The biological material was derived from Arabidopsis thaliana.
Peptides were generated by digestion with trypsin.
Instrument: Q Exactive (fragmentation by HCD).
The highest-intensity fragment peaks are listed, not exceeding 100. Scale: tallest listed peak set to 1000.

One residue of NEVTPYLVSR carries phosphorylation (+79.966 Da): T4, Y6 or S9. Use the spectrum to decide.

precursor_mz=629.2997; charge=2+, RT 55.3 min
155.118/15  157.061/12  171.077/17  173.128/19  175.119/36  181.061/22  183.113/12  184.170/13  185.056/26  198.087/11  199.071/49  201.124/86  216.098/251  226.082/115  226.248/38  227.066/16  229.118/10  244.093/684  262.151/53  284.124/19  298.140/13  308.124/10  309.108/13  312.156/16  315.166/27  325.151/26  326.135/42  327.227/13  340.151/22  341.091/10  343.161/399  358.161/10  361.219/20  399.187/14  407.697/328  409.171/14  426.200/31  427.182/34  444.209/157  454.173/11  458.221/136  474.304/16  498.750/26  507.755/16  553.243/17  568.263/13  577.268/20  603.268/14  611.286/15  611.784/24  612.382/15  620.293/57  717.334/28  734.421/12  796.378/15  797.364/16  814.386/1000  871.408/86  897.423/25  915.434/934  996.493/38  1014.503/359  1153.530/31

Y6 bears the modification, and the peptide is NEVTPY[Phospho]LVSR. y6++ at 407.697, b4 at 444.209 and y6 at 814.386 will fit Y6 but will not fit T4. ion(s): y2 at 262.151, y3 at 361.219 and y4 at 474.304 | fits: Y6 | does not fit: S9.

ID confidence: very strong, 99%
Assigned peaks:
- y1, 175.119
- y2, 262.151
- y3, 361.219
- y4, 474.304
- y5, 717.334
- y6, 814.386
- y6++, 407.697
- y7, 915.434
- y7++, 458.221
- y8, 1014.503
- y8++, 507.755
- b2, 244.093
- b3, 343.161
- b4, 444.209
- y6-H2O, 796.378
- y6-NH3, 797.364
- y6-NH3++, 399.187
- y7-H2O, 897.423
- y8-H2O, 996.493
- y8-H2O++, 498.750
- b2-H2O, 226.082
- b2-NH3, 227.066
- b3-H2O, 325.151
- b3-NH3, 326.135
- b4-H2O, 426.200
- b4-NH3, 427.182
- a2, 216.098
- a3, 315.166
- prec-H2O++, 620.293
- internal VT-CO, 173.128
- internal VT-H2O, 183.113
- internal VT, 201.124
- internal EV, 229.118
- internal PY[Phospho], 341.091
- internal PY[Phospho]L, 454.173
- internal PY[Phospho]LV, 553.243